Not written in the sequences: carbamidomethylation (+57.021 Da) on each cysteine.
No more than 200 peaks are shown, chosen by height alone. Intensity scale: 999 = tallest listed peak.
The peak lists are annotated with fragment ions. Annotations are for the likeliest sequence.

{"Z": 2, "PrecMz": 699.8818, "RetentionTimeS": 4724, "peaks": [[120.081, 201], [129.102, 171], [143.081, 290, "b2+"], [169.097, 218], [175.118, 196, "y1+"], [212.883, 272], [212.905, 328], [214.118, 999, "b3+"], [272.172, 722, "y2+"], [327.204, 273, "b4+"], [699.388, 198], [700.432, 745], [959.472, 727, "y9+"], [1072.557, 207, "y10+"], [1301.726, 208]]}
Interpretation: AAALLSELTAGEPR
How sure: 90%
Molecular formula: C60H103N17O21 | Matched intensity: 59% | Bonds covered: 6 of 13 | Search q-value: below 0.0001 | Neutral mass: 1397.749 Da

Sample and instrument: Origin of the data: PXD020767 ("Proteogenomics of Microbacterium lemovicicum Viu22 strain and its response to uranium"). Sample source (organism): Microbacterium sp. LEw-1055. The sample: strain: Viu22. Peptides were generated by digestion with trypsin. The experiment used Q Exactive HF as its mass spectrometer.